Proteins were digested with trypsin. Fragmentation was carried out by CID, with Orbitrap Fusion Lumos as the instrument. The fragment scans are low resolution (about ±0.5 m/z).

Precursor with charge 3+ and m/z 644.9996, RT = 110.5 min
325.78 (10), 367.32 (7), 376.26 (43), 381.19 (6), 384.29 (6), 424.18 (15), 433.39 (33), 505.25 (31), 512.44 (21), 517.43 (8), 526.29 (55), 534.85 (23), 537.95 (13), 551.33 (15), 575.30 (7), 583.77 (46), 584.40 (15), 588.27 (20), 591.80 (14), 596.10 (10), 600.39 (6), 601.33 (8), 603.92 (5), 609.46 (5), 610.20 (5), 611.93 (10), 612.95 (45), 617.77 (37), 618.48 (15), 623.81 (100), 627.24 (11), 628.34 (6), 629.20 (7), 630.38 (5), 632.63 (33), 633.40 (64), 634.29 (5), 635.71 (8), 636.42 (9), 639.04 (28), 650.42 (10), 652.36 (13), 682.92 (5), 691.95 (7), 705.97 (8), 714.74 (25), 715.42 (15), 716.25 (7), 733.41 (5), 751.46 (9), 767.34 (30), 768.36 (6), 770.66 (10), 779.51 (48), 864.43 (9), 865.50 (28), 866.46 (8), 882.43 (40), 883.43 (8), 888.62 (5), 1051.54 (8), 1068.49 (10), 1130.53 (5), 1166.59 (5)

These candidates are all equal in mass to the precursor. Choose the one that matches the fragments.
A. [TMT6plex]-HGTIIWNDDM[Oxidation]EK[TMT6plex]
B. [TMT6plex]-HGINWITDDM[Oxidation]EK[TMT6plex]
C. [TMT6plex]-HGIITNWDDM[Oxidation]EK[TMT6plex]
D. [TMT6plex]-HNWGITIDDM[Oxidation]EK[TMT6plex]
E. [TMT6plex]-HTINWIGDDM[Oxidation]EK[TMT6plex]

C, i.e. [TMT6plex]-HGIITNWDDM[Oxidation]EK[TMT6plex]. Matched b and y ions per candidate: 16 for A, 15 for B, 22 for C, 14 for D and 14 for E.

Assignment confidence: 0.99
Annotation: 526.29 b7 2+, 779.51 b11 2+, 583.77 b8 2+, 376.26 y1, 882.43 y5, 433.39 b6 2+, 505.25 y2, 767.34 y4, 639.04 p-H2O 3+, 865.50 b6, 714.74 b10 2+, 534.85 y6 2+, 424.18 b2, 591.80 y7 2+, 652.36 y3, 650.42 b4, 1068.49 y6, 325.78 b4 2+, 751.46 b5, 864.43 y5-H2O, 517.43 b7-H2O 2+, 866.46 b6 iso1, 705.97 b10-H2O 2+, 883.43 y5 iso1, 1051.54 b7, 367.32 b1, 768.36 y4 iso1, 384.29 y4 2+, 733.41 b5-H2O, 1166.59 b8